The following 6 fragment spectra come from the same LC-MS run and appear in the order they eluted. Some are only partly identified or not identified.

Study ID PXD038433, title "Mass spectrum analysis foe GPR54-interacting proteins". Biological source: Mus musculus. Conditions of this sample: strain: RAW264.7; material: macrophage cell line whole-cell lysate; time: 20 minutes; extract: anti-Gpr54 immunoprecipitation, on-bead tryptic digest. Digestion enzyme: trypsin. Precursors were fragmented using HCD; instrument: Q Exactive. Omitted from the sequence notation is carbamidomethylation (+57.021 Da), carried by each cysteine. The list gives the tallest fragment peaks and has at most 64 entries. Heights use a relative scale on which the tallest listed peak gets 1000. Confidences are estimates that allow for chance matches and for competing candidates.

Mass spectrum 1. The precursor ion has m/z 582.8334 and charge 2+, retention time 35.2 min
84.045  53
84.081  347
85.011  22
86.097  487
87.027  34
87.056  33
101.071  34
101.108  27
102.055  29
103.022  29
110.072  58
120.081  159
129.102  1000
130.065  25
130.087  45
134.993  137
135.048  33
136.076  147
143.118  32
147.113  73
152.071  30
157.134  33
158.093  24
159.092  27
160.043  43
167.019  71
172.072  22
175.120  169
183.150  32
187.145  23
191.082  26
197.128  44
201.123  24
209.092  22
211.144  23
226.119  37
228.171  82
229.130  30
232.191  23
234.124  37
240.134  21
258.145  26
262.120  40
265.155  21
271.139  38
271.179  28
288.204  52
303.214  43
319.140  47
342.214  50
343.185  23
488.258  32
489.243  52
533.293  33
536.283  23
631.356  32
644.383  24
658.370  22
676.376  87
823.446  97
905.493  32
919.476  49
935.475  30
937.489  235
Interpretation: VKNFGIW[Dioxidation]LR - 90%
Theoretical neutral mass: 1163.6451 Da
Organism: Mus musculus
Order not fixed by the main ion series: G5-W7
Explained peaks: imm. K-NH3 84.081, imm. L/I 86.097, imm. N 87.056, imm. K 101.108, imm. F 120.081, y1-NH3 158.093, imm. W 159.092, y1 175.120, b2-NH3 211.144, b2 228.171, y2-NH3 271.179, y2 288.204, NFG internal 319.140, b3 342.214, y3-H2O 488.258, y3-NH3 489.243, y8++ 533.293, y5 676.376, y6 823.446, y7 937.489

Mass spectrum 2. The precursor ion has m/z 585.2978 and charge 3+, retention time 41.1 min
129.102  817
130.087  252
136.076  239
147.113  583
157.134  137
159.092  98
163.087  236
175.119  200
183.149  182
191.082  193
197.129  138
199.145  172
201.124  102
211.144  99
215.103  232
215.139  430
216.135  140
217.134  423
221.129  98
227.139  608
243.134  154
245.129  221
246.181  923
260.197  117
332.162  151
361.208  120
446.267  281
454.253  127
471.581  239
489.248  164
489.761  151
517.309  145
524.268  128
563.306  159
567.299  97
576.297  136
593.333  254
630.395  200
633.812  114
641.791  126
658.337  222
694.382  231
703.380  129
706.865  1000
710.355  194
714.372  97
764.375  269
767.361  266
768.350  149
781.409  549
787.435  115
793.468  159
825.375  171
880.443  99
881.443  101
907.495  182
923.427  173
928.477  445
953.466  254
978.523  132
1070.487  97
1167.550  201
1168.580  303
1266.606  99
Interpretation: [Formyl]-VVDPFSKKDWYDVK - 80%
Explained peaks: y1-H2O 129.102, y1-NH3 130.087, imm. Y 136.076, y1 147.113, imm. W 159.092, a2 199.145, b2 227.139, y2 246.181, PFS internal 332.162, y3 361.208, y11+++ 471.581, y4 524.268, y9-NH3++ 576.297, y10++ 658.337, PFSKKD internal 703.380, y11++ 706.865, y5 710.355, y12++ 764.375, y6 825.375, y7 953.466

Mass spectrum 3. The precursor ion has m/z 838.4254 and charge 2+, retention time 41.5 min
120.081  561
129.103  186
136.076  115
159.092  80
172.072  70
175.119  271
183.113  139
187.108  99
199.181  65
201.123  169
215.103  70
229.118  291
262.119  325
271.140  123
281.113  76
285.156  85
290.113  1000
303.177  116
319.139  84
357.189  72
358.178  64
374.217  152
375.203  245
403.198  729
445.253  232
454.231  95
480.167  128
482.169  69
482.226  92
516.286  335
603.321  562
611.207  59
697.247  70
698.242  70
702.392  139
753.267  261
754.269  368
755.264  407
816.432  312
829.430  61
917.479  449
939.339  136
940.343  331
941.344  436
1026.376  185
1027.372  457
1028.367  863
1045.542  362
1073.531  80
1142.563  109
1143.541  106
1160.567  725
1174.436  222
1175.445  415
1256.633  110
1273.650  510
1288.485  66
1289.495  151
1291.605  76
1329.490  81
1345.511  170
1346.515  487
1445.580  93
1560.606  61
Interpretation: [Formyl]-NFILDQTNVSAAAQR - 85%
Theoretical neutral mass: 1674.8325 Da
Organism: Mus musculus
Order not fixed by the main ion series: N1-F2
Explained peaks: imm. F 120.081, y1 175.119, VS internal 187.108, LD-CO internal 201.123, LD internal 229.118, a2 262.119, AAQ internal 271.140, b2 290.113, y2 303.177, y3-NH3 357.189, y3 374.217, a3 375.203, b3 403.198, y4 445.253, b4 516.286, y6 603.321, y7 702.392, y8 816.432, p-H2O++ 829.430, y9 917.479, y10 1045.542, b9 1073.531, b10-H2O 1142.563, b10-NH3 1143.541, b10 1160.567, y12-NH3 1256.633, y12 1273.650

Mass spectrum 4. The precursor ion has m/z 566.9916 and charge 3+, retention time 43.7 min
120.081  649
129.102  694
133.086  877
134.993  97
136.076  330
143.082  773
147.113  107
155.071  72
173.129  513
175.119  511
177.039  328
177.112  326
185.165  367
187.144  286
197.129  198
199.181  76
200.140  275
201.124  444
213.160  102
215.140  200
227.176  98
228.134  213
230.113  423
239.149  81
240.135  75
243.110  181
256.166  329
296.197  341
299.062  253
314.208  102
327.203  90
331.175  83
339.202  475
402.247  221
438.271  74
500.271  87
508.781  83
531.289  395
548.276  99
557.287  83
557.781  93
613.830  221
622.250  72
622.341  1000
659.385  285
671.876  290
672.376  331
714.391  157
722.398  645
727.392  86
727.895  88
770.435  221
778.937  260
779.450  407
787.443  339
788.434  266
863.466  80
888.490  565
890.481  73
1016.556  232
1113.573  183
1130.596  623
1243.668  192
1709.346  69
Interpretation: [Carbamyl]-VLTVINQTQKENLR - 85%
Theoretical neutral mass: 1697.9424 Da
Organism: Mus musculus
Order not fixed by the main ion series: N12-L13
Explained peaks: b1 143.082, TV-CO internal 173.129, y1 175.119, VI-CO internal 185.165, LT-CO internal 187.144, LT-H2O internal 197.129, IN-CO internal 200.140, TV internal 201.124, VI internal 213.160, LT internal 215.140, IN internal 228.134, QT internal 230.113, NQ internal 243.110, b2 256.166, LTV-H2O internal 296.197, LTV internal 314.208, VIN internal 327.203, b3-H2O 339.202, y3 402.247, b4-H2O 438.271, y8++ 508.781, y4 531.289, y9-NH3++ 557.287, y10-NH3++ 613.830, y10++ 622.341, y5 659.385, y11++ 671.876, y11++ M+1 672.376, y12++ 722.398, y13-NH3++ 770.435, y13++ 778.937, y6 787.443, y7 888.490, y8 1016.556, y9-NH3 1113.573, y9 1130.596, y10 1243.668

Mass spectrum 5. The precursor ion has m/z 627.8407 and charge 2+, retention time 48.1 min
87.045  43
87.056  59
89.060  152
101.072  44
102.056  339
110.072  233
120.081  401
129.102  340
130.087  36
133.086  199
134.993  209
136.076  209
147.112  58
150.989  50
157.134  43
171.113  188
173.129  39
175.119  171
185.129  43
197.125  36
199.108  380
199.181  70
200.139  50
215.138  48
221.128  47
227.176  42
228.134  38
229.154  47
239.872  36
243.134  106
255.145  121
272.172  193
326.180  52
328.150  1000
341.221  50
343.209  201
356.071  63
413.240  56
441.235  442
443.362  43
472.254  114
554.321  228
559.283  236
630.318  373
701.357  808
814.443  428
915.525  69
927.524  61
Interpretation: [Formyl]-GLELLAASEAPR - 90%
Theoretical neutral mass: 1253.6616 Da
Organism: Mus musculus
Order not fixed by the main ion series: G1-L2
Explained peaks: imm. E 102.056, LA-CO internal 157.134, a2 171.113, y1 175.119, LA internal 185.129, b2 199.108, LL-CO internal 199.181, LE-CO internal 215.138, LL internal 227.176, LE internal 243.134, y2-NH3 255.145, y2 272.172, y3-NH3 326.180, b3 328.150, y3 343.209, a4 413.240, b4 441.235, y4 472.254, b5 554.321, y5 559.283, y6 630.318, y7 701.357, y8 814.443, y9 927.524

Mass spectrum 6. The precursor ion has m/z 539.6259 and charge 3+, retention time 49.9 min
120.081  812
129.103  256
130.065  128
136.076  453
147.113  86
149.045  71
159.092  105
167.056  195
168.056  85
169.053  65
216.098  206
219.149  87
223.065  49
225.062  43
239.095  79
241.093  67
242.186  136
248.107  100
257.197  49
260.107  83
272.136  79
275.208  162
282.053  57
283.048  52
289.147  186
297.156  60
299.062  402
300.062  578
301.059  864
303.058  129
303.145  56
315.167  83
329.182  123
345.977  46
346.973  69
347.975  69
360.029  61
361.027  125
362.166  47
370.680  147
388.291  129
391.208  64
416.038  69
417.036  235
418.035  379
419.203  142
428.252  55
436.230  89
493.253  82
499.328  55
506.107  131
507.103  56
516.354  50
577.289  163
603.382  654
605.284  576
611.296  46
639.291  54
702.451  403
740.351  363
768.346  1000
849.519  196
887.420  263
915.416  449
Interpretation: [Formyl]-SRFWYFVSQLKK - 75% or S[Formyl]RFWYFVSQLKK - 10%
The fragments leave the site open.
Organism: Mus musculus
Explained peaks (first sequence): imm. F 120.081, y1-H2O 129.103, imm. Y 136.076, y1 147.113, imm. W 159.092, SQ internal 216.098, LK internal 242.186, y2-H2O 257.197, b2 272.136, y2 275.208, VSQ-H2O internal 297.156, b4++ 303.145, VSQ internal 315.167, SQL internal 329.182, y3 388.291, a3 391.208, b3 419.203, VSQL internal 428.252, y4-NH3 499.328, y4 516.354, a4 577.289, y5 603.382, b4 605.284, y6 702.451, a5 740.351, b5 768.346, y7 849.519, a6 887.420, b6 915.416